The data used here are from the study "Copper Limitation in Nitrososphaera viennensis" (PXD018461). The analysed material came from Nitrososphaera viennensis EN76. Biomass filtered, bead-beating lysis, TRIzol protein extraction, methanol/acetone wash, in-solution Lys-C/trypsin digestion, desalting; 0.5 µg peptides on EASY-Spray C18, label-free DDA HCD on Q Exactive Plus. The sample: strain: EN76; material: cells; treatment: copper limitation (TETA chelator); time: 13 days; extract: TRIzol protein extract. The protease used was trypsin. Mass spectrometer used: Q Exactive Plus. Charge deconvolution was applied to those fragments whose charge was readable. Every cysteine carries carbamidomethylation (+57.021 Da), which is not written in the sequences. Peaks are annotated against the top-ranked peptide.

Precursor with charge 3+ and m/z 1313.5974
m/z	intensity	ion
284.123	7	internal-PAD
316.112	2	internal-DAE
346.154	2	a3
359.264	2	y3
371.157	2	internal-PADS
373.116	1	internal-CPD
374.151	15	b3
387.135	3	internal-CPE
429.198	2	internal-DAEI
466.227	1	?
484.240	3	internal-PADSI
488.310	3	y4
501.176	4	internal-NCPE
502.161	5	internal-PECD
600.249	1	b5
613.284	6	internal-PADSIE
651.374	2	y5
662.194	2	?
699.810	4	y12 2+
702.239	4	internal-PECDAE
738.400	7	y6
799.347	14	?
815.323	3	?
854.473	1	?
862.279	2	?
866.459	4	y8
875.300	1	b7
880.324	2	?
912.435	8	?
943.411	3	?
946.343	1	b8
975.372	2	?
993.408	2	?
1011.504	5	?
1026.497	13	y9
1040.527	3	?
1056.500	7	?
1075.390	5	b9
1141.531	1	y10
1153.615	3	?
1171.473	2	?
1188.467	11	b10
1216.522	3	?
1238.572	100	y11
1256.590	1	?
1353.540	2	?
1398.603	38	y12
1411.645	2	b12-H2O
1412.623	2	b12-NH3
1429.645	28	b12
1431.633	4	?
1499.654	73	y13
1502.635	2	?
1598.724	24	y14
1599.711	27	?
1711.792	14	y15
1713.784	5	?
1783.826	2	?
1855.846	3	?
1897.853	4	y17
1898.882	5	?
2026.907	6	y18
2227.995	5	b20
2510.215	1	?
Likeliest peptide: VNCPECDAEIKIPADSIEGEIVTCPDCGASYELVK, probability 0.99
PTMs: only the fixed ones | Bond coverage: 21 of 34 | Protein: Alpha-aminoadipate carrier protein LysW (lysW, A0A060HFV3) | Organism: Nitrososphaera viennensis | Precursor neutral mass: 3937.770 Da